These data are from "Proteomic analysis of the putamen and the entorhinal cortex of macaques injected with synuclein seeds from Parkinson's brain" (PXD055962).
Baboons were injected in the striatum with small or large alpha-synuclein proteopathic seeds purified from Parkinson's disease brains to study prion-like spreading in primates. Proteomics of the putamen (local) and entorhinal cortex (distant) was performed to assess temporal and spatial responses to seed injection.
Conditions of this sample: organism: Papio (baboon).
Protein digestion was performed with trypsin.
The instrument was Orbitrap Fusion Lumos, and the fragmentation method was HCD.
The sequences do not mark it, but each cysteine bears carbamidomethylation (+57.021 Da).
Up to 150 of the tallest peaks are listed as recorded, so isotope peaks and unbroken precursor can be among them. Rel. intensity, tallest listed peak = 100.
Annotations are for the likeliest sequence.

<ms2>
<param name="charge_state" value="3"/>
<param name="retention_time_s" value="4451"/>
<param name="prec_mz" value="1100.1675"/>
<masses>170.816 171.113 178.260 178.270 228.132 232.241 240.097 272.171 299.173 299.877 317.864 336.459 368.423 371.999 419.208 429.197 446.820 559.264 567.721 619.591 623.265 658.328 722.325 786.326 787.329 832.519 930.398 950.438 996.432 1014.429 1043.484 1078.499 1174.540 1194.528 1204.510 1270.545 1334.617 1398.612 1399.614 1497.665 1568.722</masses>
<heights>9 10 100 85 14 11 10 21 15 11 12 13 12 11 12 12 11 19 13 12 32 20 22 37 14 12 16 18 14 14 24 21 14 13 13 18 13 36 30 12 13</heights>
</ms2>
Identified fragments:
y6 786.33
y11 1398.61
y5 623.27
y11 iso1 1399.61
b10 1043.48
y6-CH4SO 722.33
y2 272.17
y9-CH4SO 1078.50
y5-CH4SO 559.26
y8-CH4SO 950.44
y10 1270.55
b9 930.40
internal-VQA 299.17
y8-H2O 996.43
b11 1174.54
y8 1014.43
y6 iso1 787.33
y11-CH4SO 1334.62
y13 1568.72
y12 1497.67
internal-AEDL 429.20
y3 419.21
b2 171.11
Peptide: VAEDLESEGLMAEEVQAVQQQEVYGM[Oxidation]M[Oxidation]PR (confidence 0.90)
PTMs: oxidation on M26 and oxidation on M27 | Chemical formula: C137H220N36O52S3 | Protein: Spectrin alpha chain, non-erythrocytic 1 (SPTAN1, A0A2I3MT40) | Protein positions: 1289-1317 | Neutral mass: 3297.481 Da